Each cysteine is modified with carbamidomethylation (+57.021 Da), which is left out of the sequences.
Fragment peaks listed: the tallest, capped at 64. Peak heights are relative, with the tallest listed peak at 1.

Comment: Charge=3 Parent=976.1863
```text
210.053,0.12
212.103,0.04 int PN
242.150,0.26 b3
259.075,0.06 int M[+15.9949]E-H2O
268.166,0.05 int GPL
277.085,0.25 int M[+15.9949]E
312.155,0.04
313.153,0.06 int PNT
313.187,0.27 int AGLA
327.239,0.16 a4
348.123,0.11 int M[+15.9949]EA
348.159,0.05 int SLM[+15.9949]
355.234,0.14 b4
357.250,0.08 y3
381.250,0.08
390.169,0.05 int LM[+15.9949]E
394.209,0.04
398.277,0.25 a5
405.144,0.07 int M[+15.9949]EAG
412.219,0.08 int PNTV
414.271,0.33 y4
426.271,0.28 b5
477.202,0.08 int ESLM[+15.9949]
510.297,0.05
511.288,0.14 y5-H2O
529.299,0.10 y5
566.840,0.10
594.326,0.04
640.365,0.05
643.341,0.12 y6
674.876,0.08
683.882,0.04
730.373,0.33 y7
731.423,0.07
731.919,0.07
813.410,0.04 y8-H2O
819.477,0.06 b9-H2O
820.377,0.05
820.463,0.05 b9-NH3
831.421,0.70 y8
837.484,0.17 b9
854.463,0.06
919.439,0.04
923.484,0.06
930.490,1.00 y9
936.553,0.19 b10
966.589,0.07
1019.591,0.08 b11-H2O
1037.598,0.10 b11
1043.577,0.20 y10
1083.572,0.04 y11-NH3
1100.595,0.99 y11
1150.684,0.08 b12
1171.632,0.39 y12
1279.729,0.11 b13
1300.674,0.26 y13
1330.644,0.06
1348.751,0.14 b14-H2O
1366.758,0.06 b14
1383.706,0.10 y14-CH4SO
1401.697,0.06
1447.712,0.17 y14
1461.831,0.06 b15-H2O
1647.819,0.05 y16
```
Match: LAGLAPNTVVTLESLM[+15.9949]EAGIVTSNDGPLK
Match probability: 99%
Next best: n/a
Modifications: oxidation on M16
Formula: C127H216N32O44S
Calculated monoisotopic mass: 2925.5369 Da
Backbone bonds with an ion: 21 of 28
Source protein: Large ribosomal subunit protein uL15 (rplO, P73303)
Position in protein: 83-111
Protein's organism: Synechocystis sp.
Observed mass: 2925.537 Da
Order not fixed by the main ion series: L1-G3, P6-V9, P27-K29

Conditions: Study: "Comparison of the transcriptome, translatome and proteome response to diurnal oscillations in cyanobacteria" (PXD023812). Source species: Synechocystis sp. PCC 6803 substr. GT-I. Sample details: strain: PCC 6803 substrain GT-I; material: cells; medium: BG-11; setting: turbidostat photobioreactor, artificial day-night light regime, 7% CO2. Proteins were digested with trypsin. The measurements used Q Exactive HF as the mass spectrometer and HCD for fragmentation.